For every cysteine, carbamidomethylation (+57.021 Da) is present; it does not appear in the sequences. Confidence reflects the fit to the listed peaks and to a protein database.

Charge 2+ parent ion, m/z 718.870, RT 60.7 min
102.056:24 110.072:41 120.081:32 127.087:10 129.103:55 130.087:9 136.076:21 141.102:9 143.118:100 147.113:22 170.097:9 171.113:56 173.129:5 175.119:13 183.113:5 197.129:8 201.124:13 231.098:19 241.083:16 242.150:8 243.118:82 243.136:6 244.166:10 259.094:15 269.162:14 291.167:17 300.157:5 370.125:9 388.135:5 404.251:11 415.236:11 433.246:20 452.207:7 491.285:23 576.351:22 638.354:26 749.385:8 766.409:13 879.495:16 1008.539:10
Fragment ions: 147.113 -> y1; 291.167 -> y3; 404.251 -> y4; 491.285 -> y5; 638.354 -> y6; 766.409 -> y7; 879.495 -> y8; 1008.539 -> y9; 171.113 -> b2; 300.157 -> b3; 129.103 -> y1-H2O; 130.087 -> y1-NH3; 749.385 -> y7-NH3; 143.118 -> a2; 173.129 -> internal SL-CO; 183.113 -> internal SL-H2O; 201.124 -> internal SL; 231.098 -> internal EE-CO; 241.083 -> internal EE-H2O; 242.150 -> internal LQ; 243.136 -> internal IE; 259.094 -> internal EE; 370.125 -> internal EEE-H2O; 388.135 -> internal EEE; 102.056 -> Imm-E; 120.081 -> Imm-F
Interpretation: GIEEELQFSLGSK (confident)
Monoisotopic mass: 1435.7195 Da; Bond coverage: 10 of 12; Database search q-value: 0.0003; Protein: C4a anaphylatoxin (LOC100059239, A0A9L0R7H5); Protein's organism: Equus caballus

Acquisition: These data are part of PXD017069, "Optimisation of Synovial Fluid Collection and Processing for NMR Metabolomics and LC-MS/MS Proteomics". Source organism: Equus caballus. Methodological study optimising the collection and processing of equine synovial fluid for NMR metabolomics and LC-MS/MS proteomics. The proteomics part tests reproducibility of native synovial fluid digestion versus ProteoMiner bead enrichment, on-bead digestion, and the addition of a Lys-C pre-digestion step before trypsin, with replicate digests. Recorded for this sample: material: synovial fluid; digestion: Lys-C then trypsin. The proteins underwent trypsin digestion. Instrument of acquisition: Q Exactive.